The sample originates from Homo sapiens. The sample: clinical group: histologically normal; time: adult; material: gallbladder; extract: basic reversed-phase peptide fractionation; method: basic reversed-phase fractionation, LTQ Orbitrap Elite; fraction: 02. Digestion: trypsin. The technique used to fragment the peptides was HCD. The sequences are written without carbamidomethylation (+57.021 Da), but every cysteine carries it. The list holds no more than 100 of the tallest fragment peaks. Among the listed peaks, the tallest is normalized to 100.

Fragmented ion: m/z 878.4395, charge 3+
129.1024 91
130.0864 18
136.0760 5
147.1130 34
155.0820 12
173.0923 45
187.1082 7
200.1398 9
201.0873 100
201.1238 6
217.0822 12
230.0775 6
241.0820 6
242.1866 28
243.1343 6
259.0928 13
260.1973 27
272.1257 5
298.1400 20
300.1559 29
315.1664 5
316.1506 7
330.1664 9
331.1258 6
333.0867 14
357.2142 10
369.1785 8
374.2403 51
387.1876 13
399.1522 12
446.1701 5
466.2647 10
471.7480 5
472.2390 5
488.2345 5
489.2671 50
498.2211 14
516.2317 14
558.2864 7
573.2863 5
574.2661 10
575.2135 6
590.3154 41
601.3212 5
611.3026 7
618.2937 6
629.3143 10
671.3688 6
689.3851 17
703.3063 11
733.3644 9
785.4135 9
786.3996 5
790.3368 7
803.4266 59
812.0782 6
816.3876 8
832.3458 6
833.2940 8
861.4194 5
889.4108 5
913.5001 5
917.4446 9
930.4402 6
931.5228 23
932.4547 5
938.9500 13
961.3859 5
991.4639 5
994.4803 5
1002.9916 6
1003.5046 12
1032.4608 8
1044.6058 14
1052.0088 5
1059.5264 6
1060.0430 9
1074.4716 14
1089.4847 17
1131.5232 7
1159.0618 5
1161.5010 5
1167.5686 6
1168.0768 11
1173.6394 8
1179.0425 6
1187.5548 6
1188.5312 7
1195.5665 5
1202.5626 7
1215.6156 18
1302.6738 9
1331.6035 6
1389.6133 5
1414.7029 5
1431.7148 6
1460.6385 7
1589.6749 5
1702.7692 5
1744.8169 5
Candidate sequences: {"AEVSELKCGDLEEELKNVTN(deam)NLK": 0.80, "AEVSELKCGDLEEELKNVTNN(deam)LK": 0.15}
The fragments leave the site open.
From protein: Tropomyosin alpha-4 chain (TPM4, P67936); Precursor neutral mass: 2632.297 Da
Peaks accounted for for the first candidate:
y1: 147.1130
y2: 260.1973
y3: 374.2403
y4: 489.2671
y5: 590.3154
y6: 689.3851
y7: 803.4266
y8: 931.5228
y8(2+): 466.2647
y9: 1044.6058
y10: 1173.6394
y11: 1302.6738
y12: 1431.7148
y16(2+): 938.9500
y17(2+): 1002.9916
y18(2+): 1059.5264
y20(2+): 1167.5686
b2: 201.0873
b3: 300.1559
b4: 387.1876
b5: 516.2317
b6: 629.3143
b8: 917.4446
b10: 1089.4847
b11: 1202.5626
b12: 1331.6035
b13: 1460.6385
b14: 1589.6749
b15: 1702.7692
b21(2+): 1187.5548
y1-H2O: 129.1024
y1-NH3: 130.0864
y2-H2O: 242.1866
y3-NH3: 357.2142
y4-NH3: 472.2390
y5-NH3: 573.2863
y6-H2O: 671.3688
y7-H2O: 785.4135
y7-NH3: 786.3996
y8-H2O: 913.5001
y12-NH3: 1414.7029
y16-NH3(2+): 930.4402
y17-NH3(2+): 994.4803
y20-NH3(2+): 1159.0618
b4-H2O: 369.1785
b5-H2O: 498.2211
b6-H2O: 611.3026
b21-NH3(2+): 1179.0425
a2: 173.0923
a5: 488.2345
a6: 601.3212
int VS: 187.1082
int VT: 201.1238
int SE: 217.0822
int N(deam)N: 230.0775
int EE-H2O: 241.0820
int EL: 243.1343
int EE: 259.0928
int EVS-H2O: 298.1400
int NVT: 315.1664
int EVS: 316.1506
int SEL: 330.1664
int TN(deam)N: 331.1258
int CGD: 333.0867
int CGDL: 446.1701
y20(2+) isotope: 1168.0768